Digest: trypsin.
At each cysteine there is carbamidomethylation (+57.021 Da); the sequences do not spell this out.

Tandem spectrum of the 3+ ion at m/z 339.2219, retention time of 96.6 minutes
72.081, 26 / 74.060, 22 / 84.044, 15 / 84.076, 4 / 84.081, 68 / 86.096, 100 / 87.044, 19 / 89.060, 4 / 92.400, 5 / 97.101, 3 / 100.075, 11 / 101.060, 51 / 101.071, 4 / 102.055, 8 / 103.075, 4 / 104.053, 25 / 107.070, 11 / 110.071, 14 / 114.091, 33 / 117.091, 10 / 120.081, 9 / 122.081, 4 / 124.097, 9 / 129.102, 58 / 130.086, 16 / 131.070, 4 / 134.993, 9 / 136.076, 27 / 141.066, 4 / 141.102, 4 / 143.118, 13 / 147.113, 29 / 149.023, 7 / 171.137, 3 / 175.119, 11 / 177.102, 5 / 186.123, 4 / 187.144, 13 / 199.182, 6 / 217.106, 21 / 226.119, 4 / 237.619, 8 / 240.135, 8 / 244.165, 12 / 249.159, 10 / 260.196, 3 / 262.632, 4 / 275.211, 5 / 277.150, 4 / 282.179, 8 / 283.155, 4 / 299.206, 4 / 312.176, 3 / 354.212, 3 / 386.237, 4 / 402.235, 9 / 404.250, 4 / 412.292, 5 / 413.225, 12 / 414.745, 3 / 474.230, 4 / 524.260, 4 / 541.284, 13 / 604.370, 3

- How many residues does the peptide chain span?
  A total of 9 residues.

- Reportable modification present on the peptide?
  No modification to report.

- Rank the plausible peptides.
  #1 KGLLTVEKK (very strong)

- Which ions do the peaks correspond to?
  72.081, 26 Imm-V / 74.060, 22 y1^2 / 84.044, 15 Imm-E-H2O / 84.076, 4 none / 84.081, 68 Imm-K-NH3 / 86.096, 100 Imm-L/I / 87.044, 19 none / 89.060, 4 none / 92.400, 5 none / 97.101, 3 none / 100.075, 11 none / 101.060, 51 none / 101.071, 4 none / 102.055, 8 Imm-E / 103.075, 4 none / 104.053, 25 none / 107.070, 11 none / 110.071, 14 none / 114.091, 33 none / 117.091, 10 none / 120.081, 9 none / 122.081, 4 none / 124.097, 9 none / 129.102, 58 y1-H2O / 130.086, 16 y1-NH3 / 131.070, 4 none / 134.993, 9 none / 136.076, 27 none / 141.066, 4 none / 141.102, 4 b3-H2O^2 / 143.118, 13 none / 147.113, 29 y1 / 149.023, 7 none / 171.137, 3 none / 175.119, 11 none / 177.102, 5 none / 186.123, 4 b2 / 187.144, 13 none / 199.182, 6 none / 217.106, 21 none / 226.119, 4 none / 237.619, 8 none / 240.135, 8 none / 244.165, 12 none / 249.159, 10 none / 260.196, 3 none / 262.632, 4 none / 275.211, 5 y2 / 277.150, 4 none / 282.179, 8 b3-NH3 / 283.155, 4 none / 299.206, 4 b3 / 312.176, 3 none / 354.212, 3 none / 386.237, 4 y3-H2O / 402.235, 9 none / 404.250, 4 y3 / 412.292, 5 b4 / 413.225, 12 none / 414.745, 3 none / 474.230, 4 none / 524.260, 4 none / 541.284, 13 none / 604.370, 3 y5

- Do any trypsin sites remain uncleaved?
  2 skipped, after K1 and K8.

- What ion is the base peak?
  The ion Imm-L/I gives the peak at m/z 86.096; it corresponds to the immonium ion of leucine or isoleucine.

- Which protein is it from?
  Aconitate hydratase B (acnB, P56418, Helicobacter pylori), residues 551 to 559.